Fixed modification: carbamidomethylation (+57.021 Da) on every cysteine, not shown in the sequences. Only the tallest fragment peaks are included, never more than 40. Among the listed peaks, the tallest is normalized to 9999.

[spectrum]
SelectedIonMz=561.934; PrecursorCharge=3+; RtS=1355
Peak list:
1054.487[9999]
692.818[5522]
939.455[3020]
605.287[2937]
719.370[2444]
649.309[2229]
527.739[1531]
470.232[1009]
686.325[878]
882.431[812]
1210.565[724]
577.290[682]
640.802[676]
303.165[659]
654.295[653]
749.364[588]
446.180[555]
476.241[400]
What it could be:
* DAISSGVDGYDAETRK (0.99)
PTMs: none
Molecular formula: C69H110N20O29
Calculated monoisotopic mass: 1682.7748 Da
Share of listed intensity explained: 81%
Fragment ions: 719.370 = y6, 882.431 = y7, 939.455 = y8, 470.232 = y8²⁺, 1054.487 = y9, 527.739 = y9²⁺, 1210.565 = y11, 649.309 = y12²⁺, 692.818 = y13²⁺, 749.364 = y14²⁺, 640.802 = y12-NH3²⁺

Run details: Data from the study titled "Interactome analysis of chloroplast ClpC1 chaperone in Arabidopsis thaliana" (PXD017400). Source species: Arabidopsis thaliana. Experimental condition: material: rosette leaf, StrepTactin affinity eluate. Digest: trypsin. The mass spectrometer used for acquisition was Q Exactive.